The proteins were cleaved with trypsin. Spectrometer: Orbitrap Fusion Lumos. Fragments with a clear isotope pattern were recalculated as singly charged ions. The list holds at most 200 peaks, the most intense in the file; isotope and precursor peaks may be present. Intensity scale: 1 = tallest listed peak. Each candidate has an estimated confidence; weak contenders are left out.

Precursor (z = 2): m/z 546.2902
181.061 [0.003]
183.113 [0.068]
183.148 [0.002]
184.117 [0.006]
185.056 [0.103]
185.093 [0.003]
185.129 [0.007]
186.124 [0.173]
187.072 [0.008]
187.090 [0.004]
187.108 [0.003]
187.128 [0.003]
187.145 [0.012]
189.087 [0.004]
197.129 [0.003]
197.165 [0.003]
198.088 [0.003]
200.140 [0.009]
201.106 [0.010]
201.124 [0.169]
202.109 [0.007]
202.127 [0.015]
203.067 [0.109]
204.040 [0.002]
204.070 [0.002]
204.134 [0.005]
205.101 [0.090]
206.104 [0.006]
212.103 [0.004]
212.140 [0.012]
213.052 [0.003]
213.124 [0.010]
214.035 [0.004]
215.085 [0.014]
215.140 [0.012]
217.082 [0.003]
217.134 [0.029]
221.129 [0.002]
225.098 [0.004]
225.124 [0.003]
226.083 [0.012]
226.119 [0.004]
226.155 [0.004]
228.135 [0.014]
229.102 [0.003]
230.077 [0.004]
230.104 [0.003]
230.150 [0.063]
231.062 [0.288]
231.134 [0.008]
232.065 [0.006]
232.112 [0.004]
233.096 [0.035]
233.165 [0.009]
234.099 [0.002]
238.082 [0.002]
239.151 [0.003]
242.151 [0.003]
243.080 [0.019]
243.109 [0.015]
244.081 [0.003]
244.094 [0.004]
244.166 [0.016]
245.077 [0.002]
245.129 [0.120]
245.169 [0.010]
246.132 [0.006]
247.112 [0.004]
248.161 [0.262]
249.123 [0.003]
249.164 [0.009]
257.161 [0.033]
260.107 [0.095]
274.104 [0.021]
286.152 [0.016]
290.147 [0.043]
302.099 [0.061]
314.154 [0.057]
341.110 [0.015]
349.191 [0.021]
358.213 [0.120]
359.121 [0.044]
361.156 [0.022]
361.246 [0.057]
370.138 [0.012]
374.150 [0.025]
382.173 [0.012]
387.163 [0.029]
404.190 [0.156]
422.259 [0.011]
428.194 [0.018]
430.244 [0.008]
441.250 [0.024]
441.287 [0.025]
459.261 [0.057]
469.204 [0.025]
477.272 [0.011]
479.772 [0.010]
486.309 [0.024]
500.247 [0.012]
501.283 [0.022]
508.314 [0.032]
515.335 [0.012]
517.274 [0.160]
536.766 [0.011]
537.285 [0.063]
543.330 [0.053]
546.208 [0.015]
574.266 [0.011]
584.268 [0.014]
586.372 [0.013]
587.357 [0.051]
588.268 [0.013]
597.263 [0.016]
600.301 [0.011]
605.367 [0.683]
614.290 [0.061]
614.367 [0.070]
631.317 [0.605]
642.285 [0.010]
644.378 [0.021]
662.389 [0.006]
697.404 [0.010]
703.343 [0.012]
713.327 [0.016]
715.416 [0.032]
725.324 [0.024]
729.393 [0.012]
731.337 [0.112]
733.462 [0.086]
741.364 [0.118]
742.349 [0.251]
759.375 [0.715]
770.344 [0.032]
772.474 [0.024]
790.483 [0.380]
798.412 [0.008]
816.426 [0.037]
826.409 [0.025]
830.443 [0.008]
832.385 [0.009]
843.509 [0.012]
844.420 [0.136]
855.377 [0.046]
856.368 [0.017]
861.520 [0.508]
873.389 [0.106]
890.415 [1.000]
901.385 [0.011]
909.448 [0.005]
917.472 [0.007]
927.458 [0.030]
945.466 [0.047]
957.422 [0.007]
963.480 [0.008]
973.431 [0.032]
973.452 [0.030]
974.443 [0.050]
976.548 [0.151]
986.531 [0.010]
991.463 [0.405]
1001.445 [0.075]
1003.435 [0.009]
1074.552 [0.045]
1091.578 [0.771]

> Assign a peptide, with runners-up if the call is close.
DDAGKPFITK
Reliability: secure, 99%

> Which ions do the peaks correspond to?
  248.16 y2
  361.25 y3
  508.31 y4
  605.37 y5
  733.46 y6
  790.48 y7
  861.52 y8
  976.55 y9
  231.06 b2
  302.10 b3
  359.12 b4
  584.27 b6
  731.34 b7
  844.42 b8
  945.47 b9
  230.15 y2-H2O
  231.13 y2-NH3
  587.36 y5-H2O
  772.47 y7-H2O
  843.51 y8-H2O
  422.26 y8-H2O(2+)
  479.77 y9-H2O(2+)
  213.05 b2-H2O
  341.11 b4-H2O
  469.20 b5-H2O
  713.33 b7-H2O
  826.41 b8-H2O
  927.46 b9-H2O
  203.07 a2
  274.10 a3
  703.34 a7
  816.43 a8
  917.47 a9
  537.29 p-H2O(2+)
  1091.58 p
  244.09 internal DAG
  257.16 internal AGK
  358.21 internal PFI
  430.24 internal GKPF
  459.26 internal PFIT
  486.31 internal KPFI
  204.07 a2 M+1
  232.07 b2 M+1
  249.16 y2 M+1

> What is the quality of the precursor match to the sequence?
Calculation gives m/z 546.2902, hence an error of 0.0 ppm.

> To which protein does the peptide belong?
Protein PSP2 (PSP2, P50109), residues 223 to 232.

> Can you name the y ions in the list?
y2, y3, y4, y5, y6, y7, y8 and y9.

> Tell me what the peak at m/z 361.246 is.
m/z 361.246, ion y3, the last 3 residues (ITK), charge 1+.